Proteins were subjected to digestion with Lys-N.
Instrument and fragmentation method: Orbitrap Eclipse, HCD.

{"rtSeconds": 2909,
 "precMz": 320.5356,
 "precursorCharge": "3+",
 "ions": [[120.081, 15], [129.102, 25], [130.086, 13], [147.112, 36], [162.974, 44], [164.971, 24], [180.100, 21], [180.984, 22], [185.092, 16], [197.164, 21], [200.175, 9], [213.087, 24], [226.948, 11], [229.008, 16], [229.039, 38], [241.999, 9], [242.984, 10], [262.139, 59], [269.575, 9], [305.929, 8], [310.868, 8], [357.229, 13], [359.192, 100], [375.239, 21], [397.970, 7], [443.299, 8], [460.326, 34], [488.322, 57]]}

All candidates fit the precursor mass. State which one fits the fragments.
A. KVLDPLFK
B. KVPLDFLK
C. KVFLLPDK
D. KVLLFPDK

C fits best.

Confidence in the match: confident, 99%
Labelled peaks: [(147.112, "y1"), (262.139, "y2"), (359.192, "y3"), (180.100, "y3^2"), (375.239, "b3"), (488.322, "b4"), (129.102, "y1-H2O"), (130.086, "y1-NH3"), (357.229, "b3-H2O"), (200.175, "a2"), (460.326, "a4"), (185.092, "internal PD-CO"), (213.087, "internal PD"), (120.081, "F immonium")]